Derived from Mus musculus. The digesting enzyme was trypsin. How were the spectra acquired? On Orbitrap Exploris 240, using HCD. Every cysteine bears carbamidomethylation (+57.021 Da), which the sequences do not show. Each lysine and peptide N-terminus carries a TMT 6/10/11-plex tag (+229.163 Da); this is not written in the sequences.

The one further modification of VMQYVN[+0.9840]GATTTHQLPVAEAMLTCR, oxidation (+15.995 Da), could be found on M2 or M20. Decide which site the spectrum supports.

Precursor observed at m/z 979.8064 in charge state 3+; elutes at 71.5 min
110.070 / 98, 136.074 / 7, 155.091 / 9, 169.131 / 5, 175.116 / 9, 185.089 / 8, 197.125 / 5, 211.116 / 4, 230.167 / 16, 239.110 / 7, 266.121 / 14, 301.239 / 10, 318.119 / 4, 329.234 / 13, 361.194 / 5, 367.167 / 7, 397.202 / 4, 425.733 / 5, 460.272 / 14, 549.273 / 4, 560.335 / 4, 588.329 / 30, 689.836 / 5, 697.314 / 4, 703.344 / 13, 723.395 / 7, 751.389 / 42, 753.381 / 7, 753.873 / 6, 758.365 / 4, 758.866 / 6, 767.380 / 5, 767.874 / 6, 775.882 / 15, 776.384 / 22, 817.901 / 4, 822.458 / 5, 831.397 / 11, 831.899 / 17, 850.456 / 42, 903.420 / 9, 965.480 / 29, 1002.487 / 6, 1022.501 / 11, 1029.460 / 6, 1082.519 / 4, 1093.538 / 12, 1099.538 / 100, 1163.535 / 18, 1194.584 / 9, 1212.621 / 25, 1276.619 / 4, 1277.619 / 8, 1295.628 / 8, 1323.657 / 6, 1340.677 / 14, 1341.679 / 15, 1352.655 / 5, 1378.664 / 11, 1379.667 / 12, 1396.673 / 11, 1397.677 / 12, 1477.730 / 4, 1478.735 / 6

Putting the modification on M20 matches b3 at 588.329, b4 at 751.389 and b5 at 850.456; putting it on M2 does not. M20 is the modified position, so the peptide reads VMQYVN[+0.9840]GATTTHQLPVAEAM[+15.9949]LTCR.

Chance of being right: 98%
Peak labels: y1 (175.116), y4 (549.273), y10 (1163.535), y11 (1276.619), b1 (329.234), b2 (460.272), b3 (588.329), b4 (751.389), b5 (850.456), b6 (965.480), b7 (1022.501), b8 (1093.538), b9 (1194.584), b10 (1295.628), b11 (1396.673), b13 2+ (831.397), y2-NH3 (318.119), y6-CH4SO (703.344), y8-CH4SO (903.420), y9-CH4SO (1002.487), y10-CH4SO (1099.538), y11-CH4SO (1212.621), y12-CH4SO (1340.677), y13-CH4SO (1477.730), b10-H2O (1277.619), b11-H2O (1378.664), b12-H2O 2+ (758.365), a1 (301.239), a3 (560.335), a4 (723.395), a5 (822.458), internal PV-CO (169.131), internal PV (197.125), internal TH-CO (211.116), internal TH (239.110), internal HQ (266.121), internal THQ (367.167), internal PVAE (397.202), immonium H (110.070), immonium Y (136.074), tag ion (230.167), b12-H2O 2+ iso1 (758.866), b13 2+ iso1 (831.899), y12-CH4SO iso1 (1341.679), b11-H2O iso1 (1379.667), b11 iso1 (1397.677), y13-CH4SO iso1 (1478.735)